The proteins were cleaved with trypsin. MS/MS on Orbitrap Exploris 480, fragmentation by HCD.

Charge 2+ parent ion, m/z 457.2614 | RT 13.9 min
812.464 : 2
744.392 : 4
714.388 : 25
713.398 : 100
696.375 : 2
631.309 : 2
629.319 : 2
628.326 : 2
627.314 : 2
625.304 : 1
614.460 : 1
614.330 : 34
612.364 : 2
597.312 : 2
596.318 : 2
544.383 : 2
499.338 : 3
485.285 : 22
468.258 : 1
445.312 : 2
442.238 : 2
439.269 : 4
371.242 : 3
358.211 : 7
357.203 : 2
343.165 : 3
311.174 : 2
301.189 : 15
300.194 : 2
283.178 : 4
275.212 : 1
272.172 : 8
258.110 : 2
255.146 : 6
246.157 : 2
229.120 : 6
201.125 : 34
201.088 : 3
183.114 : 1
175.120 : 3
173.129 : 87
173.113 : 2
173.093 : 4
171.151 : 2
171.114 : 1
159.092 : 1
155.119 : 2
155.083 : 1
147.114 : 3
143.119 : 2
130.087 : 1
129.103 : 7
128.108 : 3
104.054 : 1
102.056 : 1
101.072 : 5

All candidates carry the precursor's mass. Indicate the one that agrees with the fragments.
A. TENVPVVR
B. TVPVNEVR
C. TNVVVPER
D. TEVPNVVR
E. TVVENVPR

(E)

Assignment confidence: almost certain
Assigned peaks: 175.120 y1, 272.172 y2, 371.242 y3, 485.285 y4, 614.330 y5, 713.398 y6, 357.203 y6(2+), 812.464 y7, 201.125 b2, 300.194 b3, 255.146 y2-17, 468.258 y4-17, 596.318 y5-18, 696.375 y6-17, 183.114 b2-18, 173.129 a2, 229.120 int. VE, 311.174 int. NVP, 343.165 int. VEN, 102.056 imm E